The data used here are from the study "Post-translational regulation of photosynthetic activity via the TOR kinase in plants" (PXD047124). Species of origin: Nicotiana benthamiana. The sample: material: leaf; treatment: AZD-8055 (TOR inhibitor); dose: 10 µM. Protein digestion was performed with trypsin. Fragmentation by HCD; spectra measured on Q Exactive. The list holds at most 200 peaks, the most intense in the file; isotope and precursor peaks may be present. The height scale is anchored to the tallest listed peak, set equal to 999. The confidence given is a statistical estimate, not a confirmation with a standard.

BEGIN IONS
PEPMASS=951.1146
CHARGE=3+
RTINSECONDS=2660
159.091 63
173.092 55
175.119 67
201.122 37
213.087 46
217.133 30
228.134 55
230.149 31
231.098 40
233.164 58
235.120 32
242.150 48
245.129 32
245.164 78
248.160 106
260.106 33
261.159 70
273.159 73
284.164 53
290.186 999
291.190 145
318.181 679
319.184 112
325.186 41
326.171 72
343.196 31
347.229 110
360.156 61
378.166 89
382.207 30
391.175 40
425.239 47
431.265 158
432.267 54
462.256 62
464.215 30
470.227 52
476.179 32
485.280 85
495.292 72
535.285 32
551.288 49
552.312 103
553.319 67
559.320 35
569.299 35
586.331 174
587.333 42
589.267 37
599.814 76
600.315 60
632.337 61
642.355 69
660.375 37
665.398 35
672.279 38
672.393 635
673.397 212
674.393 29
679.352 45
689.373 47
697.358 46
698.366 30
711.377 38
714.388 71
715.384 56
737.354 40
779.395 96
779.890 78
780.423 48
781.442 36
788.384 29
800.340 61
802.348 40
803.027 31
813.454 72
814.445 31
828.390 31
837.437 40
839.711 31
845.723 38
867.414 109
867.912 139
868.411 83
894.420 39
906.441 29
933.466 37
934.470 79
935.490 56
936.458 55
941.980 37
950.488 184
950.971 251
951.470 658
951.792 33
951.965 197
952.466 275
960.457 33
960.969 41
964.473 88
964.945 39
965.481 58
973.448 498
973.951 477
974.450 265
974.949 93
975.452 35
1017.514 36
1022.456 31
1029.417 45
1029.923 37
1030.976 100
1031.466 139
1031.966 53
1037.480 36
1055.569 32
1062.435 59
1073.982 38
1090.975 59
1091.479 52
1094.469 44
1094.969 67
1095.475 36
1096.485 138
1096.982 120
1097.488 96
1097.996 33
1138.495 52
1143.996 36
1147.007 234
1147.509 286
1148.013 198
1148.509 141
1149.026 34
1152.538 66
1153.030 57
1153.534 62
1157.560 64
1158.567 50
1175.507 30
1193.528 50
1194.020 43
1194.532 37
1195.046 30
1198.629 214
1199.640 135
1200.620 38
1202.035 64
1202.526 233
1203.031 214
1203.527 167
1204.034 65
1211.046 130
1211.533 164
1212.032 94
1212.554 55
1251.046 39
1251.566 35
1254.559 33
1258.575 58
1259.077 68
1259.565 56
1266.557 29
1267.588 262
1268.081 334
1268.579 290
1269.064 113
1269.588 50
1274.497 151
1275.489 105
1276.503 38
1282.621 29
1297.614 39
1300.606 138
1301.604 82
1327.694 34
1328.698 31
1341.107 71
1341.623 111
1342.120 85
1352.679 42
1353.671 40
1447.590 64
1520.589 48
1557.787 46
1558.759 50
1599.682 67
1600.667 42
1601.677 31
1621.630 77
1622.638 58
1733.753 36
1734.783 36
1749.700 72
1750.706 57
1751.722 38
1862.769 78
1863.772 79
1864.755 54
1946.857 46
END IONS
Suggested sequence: (cam)-LFIQTMDPDHEDRFDFDPLDVTK (prob. 0.85)
PTMs: carbamidomethylation on the N-terminus | Formula: C127H187N31O42S | Intensity explained: 49% | Order taken from the database: M6-D7, P8-D9, H10-D12, R13-D17, P18-L19, T22-K23
Peak assignments:
- 248.16: y2
- 347.23: y3
- 462.26: y4
- 672.39: y6
- 1352.68: y11
- 867.41: y14^2
- 973.45: y16^2
- 1096.49: y18^2
- 1147.01: y19^2
- 1211.05: y20^2
- 1267.59: y21^2
- 1341.11: y22^2
- 318.18: b2
- 431.27: b3
- 559.32: b4
- 660.38: b5
- 906.44: b7
- 230.15: y2-18
- 964.95: y16-17^2
- 1022.46: y17-17^2
- 1138.50: y19-17^2
- 1202.04: y20-18^2
- 1202.53: y20-17^2
- 1258.58: y21-18^2
- 642.36: b5-18
- 290.19: a2
- 201.12: int(VT)
- 213.09: int(DP)
- 233.16: int(FI-28)
- 242.15: int(IQ)
- 261.16: int(FI)
- 325.19: int(IQT-18)
- 326.17: int(DPL)
- 343.20: int(IQT)
- 360.16: int(FDP)
- 425.24: int(PLDV)
- 476.18: int(QTMD)
- 291.19: a2+i
- 319.18: b2+i
- 432.27: b3+i
- 673.40: y6+i
- 867.91: y14^2+i
- 868.41: y14^2+2i
- 973.95: y16^2+i
- 974.45: y16^2+2i
- 974.95: y16^2+3i
- 1096.98: y18^2+i
- 1097.49: y18^2+2i
- 1098.00: y18^2+3i
- 1147.51: y19^2+i
- 1148.01: y19^2+2i
- 1148.51: y19^2+3i
- 1203.03: y20-17^2+i
- 1203.53: y20-17^2+2i
- 1204.03: y20-17^2+3i
- 1259.08: y21-18^2+i
- 1268.08: y21^2+i
- 1268.58: y21^2+2i
- 1353.67: y11+i